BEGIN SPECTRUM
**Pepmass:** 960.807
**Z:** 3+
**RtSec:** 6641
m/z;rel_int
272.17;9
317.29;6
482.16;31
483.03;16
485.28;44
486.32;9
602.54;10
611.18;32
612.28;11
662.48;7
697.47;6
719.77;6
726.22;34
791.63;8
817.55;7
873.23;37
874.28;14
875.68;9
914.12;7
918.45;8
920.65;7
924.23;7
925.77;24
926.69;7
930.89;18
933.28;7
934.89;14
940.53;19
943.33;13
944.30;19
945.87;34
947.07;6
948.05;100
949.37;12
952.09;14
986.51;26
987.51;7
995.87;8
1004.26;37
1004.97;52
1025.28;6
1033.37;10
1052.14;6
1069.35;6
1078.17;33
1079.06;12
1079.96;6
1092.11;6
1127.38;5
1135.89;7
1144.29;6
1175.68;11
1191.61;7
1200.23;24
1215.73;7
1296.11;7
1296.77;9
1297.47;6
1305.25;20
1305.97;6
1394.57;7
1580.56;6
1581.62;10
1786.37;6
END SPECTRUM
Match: (tmt)-SPAPPDDGIDEADASNLLFDEPIPR (90%)
Modifications: a TMT 6/10/11-plex tag on the N-terminus | Chemical formula: C123[13C]4H195N30[15N]O45 | Bond coverage: 10 of 24 | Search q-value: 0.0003 | Stretches of unproven order: P2-A3, P4-A12, D13-A14, S15-L17, P22-I23, P24-R25
Annotation:
mz,ion
272.17,y2
482.16,y4
611.18,y5
726.22,y6
873.23,y7
317.29,b1
485.28,b3
1394.57,b12
1580.56,b14
948.05,b17²⁺
1004.97,b18²⁺
1078.17,b19²⁺
1200.23,b21²⁺
1305.25,b23²⁺
1296.11,b23-H2O²⁺
986.51,y8 or y18²⁺
995.87,b18-H2O²⁺ or b18-NH3²⁺
486.32,b3 13C
612.28,y5 13C
874.28,y7 13C

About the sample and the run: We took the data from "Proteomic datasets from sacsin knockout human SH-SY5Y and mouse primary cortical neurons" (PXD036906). Organism(s): Mus musculus. Protease: trypsin. Which fragmentation method? CID. The fragment scans are low resolution (about ±0.5 m/z).